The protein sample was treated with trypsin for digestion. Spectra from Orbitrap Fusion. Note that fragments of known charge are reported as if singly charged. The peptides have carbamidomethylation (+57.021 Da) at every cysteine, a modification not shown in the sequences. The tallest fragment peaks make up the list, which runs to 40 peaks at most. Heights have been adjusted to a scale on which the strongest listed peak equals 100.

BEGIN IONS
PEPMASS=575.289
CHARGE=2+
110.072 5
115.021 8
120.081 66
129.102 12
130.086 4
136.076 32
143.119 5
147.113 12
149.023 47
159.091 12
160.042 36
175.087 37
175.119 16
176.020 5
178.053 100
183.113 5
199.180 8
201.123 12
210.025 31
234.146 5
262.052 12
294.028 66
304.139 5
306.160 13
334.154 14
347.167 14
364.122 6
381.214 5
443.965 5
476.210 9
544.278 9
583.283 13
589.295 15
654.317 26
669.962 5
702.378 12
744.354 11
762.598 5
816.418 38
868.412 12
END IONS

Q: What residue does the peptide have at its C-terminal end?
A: Arginine, symbol R.

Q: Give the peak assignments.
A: Imm-F (120.081); y7 (816.418); y1 (175.119); y5 (589.295); y3 (347.167); b2 (334.154); a2 (306.160); Imm-W (159.091); y6 (702.378); y4 (476.210)

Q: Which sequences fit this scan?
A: FWNLIEGDR
Confidence: confident
Lower-ranked matches: none close

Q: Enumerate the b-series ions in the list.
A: b2.

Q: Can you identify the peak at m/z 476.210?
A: For m/z 476.210, the assignment is y4: the last 4 residues (EGDR), charge 1+.

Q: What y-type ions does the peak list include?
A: y1, y3, y4, y5, y6 and y7.

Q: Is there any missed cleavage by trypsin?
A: Missed cleavages: none.